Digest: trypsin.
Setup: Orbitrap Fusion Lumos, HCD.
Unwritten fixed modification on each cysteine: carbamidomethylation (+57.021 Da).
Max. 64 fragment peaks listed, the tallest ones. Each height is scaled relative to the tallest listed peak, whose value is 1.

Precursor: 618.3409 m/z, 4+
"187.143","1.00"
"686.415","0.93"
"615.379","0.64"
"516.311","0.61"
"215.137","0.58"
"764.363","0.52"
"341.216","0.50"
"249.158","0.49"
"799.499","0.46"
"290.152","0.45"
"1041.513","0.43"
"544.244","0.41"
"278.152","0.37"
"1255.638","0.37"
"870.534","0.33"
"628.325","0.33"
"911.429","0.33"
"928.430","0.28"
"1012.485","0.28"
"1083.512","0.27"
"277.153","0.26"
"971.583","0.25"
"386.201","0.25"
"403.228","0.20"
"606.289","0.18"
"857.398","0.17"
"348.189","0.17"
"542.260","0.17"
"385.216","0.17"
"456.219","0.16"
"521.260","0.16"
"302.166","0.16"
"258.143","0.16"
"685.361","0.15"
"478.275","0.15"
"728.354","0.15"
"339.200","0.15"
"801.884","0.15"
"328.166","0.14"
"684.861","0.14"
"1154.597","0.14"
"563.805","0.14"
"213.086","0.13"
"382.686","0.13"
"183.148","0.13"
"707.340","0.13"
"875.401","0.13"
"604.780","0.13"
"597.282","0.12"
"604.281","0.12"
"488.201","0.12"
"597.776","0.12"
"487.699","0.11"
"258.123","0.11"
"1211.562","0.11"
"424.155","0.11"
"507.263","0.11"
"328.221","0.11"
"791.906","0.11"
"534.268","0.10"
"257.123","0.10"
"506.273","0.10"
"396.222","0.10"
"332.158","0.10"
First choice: TLLGADDKAGIAEIMTALAVLQQK, 0.99
Modified residues: none | Formula: C108H188N28O35S | Monoisotopic mass: 2469.3513 Da | Matched intensity: 47% | Bond coverage: 12 of 23 | Neutral mass: 2469.334 Da | Order taken from the database: T1-L2, G4-A12, Q22-K24
Peaks accounted for:
* 403.228 = y3
* 516.311 = y4
* 615.379 = y5
* 686.415 = y6
* 799.499 = y7
* 870.534 = y8
* 971.583 = y9
* 215.137 = b2
* 328.221 = b3
* 563.805 = b12++
* 1255.638 = b13
* 628.325 = b13++
* 684.861 = b14++
* 258.143 = y2-NH3
* 385.216 = y3-H2O
* 386.201 = y3-NH3
* 791.906 = b16-H2O++
* 187.143 = a2
* 257.123 = int. QQ
* 341.216 = int. VLQ
* 685.361 = b14++ isotope